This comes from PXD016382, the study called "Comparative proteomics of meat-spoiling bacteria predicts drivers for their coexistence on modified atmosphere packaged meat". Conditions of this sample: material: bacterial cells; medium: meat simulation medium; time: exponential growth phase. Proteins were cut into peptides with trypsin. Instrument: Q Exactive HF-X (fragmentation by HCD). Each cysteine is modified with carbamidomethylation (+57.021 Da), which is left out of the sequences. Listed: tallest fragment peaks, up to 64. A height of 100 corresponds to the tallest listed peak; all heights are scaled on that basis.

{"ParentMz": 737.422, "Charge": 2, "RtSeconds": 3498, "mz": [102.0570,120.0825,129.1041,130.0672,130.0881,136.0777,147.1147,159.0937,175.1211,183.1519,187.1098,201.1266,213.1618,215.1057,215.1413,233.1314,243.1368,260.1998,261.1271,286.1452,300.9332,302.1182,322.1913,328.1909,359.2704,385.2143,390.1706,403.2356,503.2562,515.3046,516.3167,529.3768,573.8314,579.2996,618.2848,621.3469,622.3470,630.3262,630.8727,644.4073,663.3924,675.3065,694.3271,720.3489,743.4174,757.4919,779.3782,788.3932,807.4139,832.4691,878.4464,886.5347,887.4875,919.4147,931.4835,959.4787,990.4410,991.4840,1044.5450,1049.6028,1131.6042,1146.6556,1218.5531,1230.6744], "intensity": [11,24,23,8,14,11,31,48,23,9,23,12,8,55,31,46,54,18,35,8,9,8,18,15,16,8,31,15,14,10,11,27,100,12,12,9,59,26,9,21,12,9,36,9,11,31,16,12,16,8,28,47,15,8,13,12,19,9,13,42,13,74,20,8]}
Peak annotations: E immonium = 102.0570, y(1)-18 = 129.1041, y(1)-17 = 130.0881, Y immonium = 136.0777, y(1) = 147.1147, a(2) = 187.1098, b(2) = 215.1057, y(2) = 260.1998, int IDG = 286.1452, b(3) = 328.1909, y(3) = 359.2704, int DGIV = 385.2143, int PYE = 390.1706, int LPYE = 503.2562, y(5) = 529.3768, y(10)^2 = 573.8314, int PYEID = 618.2848, y(6) = 644.4073, int PYEIDG = 675.3065, y(7) = 757.4919, y(8) = 886.5347, y(9) = 1049.6028, y(10) = 1146.6556
Candidate sequences:
1) VDLPYEIDGIVIK: 99%
Formula: C69H112N14O21
Calculated mass: 1472.8126 Da
Share of listed intensity explained: 46%
Protein match: DNA ligase (ligA, A0AAW9K8S4)
Measured neutral mass: 1472.829 Da
Likely interfering peptide: LGEHNIDVLEGNEQFINAAK [z=3] - y(4) = 403.2356, y(6) = 663.3924, b(7) = 779.3782, b(8) = 878.4464